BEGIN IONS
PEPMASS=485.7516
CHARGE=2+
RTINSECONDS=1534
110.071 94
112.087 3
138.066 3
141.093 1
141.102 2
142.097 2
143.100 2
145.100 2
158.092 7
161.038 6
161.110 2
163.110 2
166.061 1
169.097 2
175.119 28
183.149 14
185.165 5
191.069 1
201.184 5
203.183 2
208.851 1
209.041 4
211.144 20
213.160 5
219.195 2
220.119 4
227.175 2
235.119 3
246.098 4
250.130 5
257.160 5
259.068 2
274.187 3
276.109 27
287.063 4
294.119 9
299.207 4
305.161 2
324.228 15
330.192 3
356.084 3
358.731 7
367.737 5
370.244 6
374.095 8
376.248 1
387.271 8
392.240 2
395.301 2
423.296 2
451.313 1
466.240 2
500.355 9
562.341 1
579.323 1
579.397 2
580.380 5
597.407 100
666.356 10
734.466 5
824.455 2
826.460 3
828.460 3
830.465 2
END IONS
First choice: SC(mmts)HPILVR (confidence 99%)
Chemical formula: C41H71N13O10S2; Monoisotopic mass: 969.4888 Da; Share of listed intensity explained: 74%; Bond coverage: 6 of 7; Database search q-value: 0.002; Order not shown by the fragments: S1-C2
Assignments:
y1: 175.119
y2: 274.187
y3: 387.271
y4: 500.355
y5: 597.407
y5++: 299.207
y6: 734.466
y6++: 367.737
b3: 374.095
y1-NH3: 158.092
y2-NH3: 257.160
y3-NH3: 370.244
y5-NH3: 580.380
b3-H2O: 356.084
a2: 209.041
internal PI-CO: 183.149
internal LV-CO: 185.165
internal PI: 211.144
internal LV: 213.160
internal IL: 227.175
internal HP: 235.119
internal C(mmts)H-CO: 259.068
internal C(mmts)H: 287.063
internal PIL: 324.228
internal PILV: 423.296
H immonium: 110.071
R-NH3 immonium: 112.087

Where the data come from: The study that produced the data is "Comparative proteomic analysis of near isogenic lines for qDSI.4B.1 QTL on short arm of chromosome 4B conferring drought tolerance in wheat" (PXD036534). Taxonomy: Triticum aestivum. Conditions of this sample: strain: near-isogenic line pair qDSI.4B.1-8; material: flag leaf; time: 7 days after anthesis; fraction: 8. Enzymatic digestion was performed using trypsin. Which instrument? Q Exactive HF.